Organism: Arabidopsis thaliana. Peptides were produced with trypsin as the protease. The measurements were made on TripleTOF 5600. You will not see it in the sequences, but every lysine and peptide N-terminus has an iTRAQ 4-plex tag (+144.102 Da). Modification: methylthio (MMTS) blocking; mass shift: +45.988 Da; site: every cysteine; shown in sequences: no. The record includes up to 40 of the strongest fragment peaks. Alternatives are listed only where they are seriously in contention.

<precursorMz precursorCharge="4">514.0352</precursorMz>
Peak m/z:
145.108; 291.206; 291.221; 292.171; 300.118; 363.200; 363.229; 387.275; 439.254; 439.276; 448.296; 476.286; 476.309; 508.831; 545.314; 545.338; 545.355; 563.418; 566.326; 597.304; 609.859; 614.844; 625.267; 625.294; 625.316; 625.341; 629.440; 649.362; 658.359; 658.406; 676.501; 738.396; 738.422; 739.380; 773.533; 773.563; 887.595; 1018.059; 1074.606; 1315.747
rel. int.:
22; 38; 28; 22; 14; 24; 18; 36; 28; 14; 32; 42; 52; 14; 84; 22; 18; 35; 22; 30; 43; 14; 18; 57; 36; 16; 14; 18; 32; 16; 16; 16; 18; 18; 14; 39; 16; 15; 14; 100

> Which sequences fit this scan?
FALCLPSDENPLKK (99%)

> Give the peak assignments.
PSD internal	300.118
y4²⁺	387.275
y9³⁺	439.254
a3	448.296
y2	563.418
y7²⁺	566.326
a4	597.304
y8²⁺	609.859
b4	625.294
y9-H2O²⁺	649.362
y3	676.501
y4	773.563
y5	887.595
y9	1315.747

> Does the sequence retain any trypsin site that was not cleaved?
After K13; 1 in total.

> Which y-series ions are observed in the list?
y2, y3, y4, y5, y7, y8 and y9.